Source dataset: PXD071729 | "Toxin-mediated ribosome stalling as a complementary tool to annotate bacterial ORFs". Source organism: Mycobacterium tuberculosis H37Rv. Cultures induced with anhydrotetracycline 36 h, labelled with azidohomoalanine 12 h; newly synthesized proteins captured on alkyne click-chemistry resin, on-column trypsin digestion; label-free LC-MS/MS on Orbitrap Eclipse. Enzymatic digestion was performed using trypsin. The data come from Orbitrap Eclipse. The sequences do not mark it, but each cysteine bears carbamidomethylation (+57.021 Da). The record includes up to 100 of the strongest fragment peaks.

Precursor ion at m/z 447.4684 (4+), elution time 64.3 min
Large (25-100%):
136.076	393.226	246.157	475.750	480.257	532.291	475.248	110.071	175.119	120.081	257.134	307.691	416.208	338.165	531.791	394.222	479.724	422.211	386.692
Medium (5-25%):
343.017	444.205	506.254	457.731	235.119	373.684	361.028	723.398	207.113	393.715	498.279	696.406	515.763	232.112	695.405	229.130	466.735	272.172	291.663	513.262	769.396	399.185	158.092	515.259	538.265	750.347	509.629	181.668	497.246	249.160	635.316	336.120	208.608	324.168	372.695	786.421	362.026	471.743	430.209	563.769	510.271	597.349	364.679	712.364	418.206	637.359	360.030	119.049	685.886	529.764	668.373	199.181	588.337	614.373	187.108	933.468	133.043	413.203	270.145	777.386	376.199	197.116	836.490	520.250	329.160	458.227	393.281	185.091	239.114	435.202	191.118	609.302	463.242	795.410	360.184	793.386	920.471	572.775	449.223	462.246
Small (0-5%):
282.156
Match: DPHTGELHAVSYSFAR (0.99)
Modified residues: none
Molecular formula: C79H115N23O25
Calculated monoisotopic mass: 1785.8434 Da
Error: +0.6 ppm
Explained intensity: 34%
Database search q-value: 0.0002
From protein: Carotenoid cleavage oxygenase (Rv0654, P9WPR5)
Species: Mycobacterium tuberculosis
Order not fixed by the main ion series: D1-H3, T4-L7, V10-S11
Peak identities:
y1: 175.119
y2: 246.157
y3: 393.226
y3^2: 197.116
y4: 480.257
y13^4: 360.184
b7: 750.347
b8^2: 444.205
b9^2: 479.724
b11^2: 572.775
y1-NH3: 158.092
y2-NH3: 229.130
y3-NH3: 376.199
y4-H2O: 462.246
b8-H2O^2: 435.202
b10-H2O^2: 520.250
b11-H2O^2: 563.769
a2: 185.091
int(PHTGEL): 635.316
imm(H): 110.071
imm(F): 120.081
imm(Y): 136.076